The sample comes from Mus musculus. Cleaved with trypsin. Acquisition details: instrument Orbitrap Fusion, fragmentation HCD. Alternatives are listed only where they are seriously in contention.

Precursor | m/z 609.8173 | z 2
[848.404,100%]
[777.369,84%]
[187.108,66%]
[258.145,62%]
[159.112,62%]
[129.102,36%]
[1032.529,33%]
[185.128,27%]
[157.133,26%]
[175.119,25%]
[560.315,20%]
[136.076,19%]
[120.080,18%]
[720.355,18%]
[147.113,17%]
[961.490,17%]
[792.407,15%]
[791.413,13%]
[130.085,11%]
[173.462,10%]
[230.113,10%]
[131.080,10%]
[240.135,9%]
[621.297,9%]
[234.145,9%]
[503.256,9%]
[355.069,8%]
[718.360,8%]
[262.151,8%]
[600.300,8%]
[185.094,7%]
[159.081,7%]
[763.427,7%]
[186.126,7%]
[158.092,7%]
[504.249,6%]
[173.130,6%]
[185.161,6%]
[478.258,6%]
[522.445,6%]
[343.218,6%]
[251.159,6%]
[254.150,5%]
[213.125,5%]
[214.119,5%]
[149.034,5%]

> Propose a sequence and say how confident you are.
SVALAGC[Carbamidomethyl]GQLSR, high, 99%

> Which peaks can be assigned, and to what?
157.13 is internal AL-CO; 158.09 is y1-NH3; 159.11 is a2; 175.12 is y1; 185.13 is internal AL; 187.11 is b2; 240.14 is b3-H2O; 258.15 is b3; 262.15 is y2; 560.32 is y5; 777.37 is y7; 848.40 is y8; 961.49 is y9; 1032.53 is y10

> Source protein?
F-box/LRR-repeat protein 15 (Fbxl15, Q91W61), residues 118 to 129.

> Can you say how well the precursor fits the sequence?
The m/z calculates to 609.8166, so the error is +1.1 ppm.

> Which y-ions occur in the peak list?
y1, y2, y5, y7, y8, y9 and y10.